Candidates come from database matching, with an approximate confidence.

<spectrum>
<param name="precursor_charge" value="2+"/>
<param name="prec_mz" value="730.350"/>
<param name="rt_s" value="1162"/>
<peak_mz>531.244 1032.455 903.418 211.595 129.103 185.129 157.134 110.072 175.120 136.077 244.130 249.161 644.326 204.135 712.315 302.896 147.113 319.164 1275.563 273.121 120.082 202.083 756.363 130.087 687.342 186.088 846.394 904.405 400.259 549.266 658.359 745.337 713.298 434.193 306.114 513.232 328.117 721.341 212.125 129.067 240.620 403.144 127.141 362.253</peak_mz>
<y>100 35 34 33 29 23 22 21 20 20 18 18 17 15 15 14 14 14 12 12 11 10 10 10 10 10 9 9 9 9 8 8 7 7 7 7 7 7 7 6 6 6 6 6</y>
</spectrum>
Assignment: LASGVEGSDIPDDGK, probability 0.99
Modified residues: none
Calculated monoisotopic mass: 1458.6838 Da
Share of listed intensity explained: 56%
Backbone bonds with an ion: 10 of 14
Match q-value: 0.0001
Protein match: Serine/threonine-protein kinase OSR1 (OXSR1, O95747)
Position in protein: 503-517
Protein's organism: Homo sapiens
Precursor neutral mass: 1458.685 Da
Assigned peaks:
  129.103 y1-H2O
  130.087 y1-NH3
  147.113 y1
  157.134 a2
  185.129 b2
  204.135 y2
  244.130 internal-SGV
  319.164 y3
  328.117 internal-PDD
  434.193 y4
  513.232 y5-H2O
  531.244 y5
  644.326 y6
  721.341 parent-H2O^2
  846.394 y8
  903.418 y9
  1032.455 y10
  1275.563 y13

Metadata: The material is from Homo sapiens. Proteins were cut into peptides with trypsin. Fragmentation by HCD; spectra measured on Orbitrap Fusion Lumos.